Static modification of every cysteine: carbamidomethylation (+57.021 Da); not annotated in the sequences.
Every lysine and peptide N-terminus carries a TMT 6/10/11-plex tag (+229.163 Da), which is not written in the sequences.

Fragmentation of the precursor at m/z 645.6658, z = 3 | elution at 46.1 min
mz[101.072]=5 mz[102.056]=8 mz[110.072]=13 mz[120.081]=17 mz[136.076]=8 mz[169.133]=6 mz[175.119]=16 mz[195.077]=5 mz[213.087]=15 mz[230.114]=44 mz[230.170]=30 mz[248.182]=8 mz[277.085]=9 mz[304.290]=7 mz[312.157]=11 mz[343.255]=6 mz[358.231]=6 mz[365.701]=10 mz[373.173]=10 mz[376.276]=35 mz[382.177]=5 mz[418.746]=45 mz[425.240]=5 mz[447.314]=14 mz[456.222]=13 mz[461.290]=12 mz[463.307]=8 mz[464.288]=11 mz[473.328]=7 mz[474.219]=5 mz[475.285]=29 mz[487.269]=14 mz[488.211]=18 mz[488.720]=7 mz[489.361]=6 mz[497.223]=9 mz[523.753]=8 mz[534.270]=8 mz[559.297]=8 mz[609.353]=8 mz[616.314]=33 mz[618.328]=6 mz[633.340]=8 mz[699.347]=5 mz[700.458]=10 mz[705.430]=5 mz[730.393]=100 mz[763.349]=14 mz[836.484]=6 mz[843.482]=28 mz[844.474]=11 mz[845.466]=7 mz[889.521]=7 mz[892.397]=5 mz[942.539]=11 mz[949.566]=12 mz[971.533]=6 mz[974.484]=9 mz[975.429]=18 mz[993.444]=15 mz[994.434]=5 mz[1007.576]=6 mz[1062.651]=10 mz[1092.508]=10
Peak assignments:
y1 +R	175.119
y4 +DIM	534.270
y5 +V	633.340
y6 +P	730.393
y6++	365.701
y7 +I	843.482
y8 +V	942.539
b2 +GA	358.231
b3 +E	487.269
b4 +E	616.314
b5 +M[+15.9949]	763.349
b6 +E	892.397
b7 +T	993.444
b8 +V	1092.508
b7-H2O	975.429
int PVD	312.157
int IPVD	425.240
immonium E	102.056
whole tag	230.170
Assignment: GAEEM[+15.9949]ETVIPVDIMR
Conf.: 99%
Other contenders: none
Modified residues: oxidation on M5; Theoretical neutral mass: 1933.9692 Da; Mass error: +3.3 ppm; Backbone bonds with an ion: 11 of 14; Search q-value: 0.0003; Residues whose order the peaks leave open: G1-A2, D12-M14

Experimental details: Species: Rattus norvegicus. Sample details: material: adenohypophysis; multiplexed conditions: negative control and GnRH (gonadorelin) treated. The digest was prepared with trypsin. The instrument in this experiment was Q Exactive HF; ions were fragmented by HCD.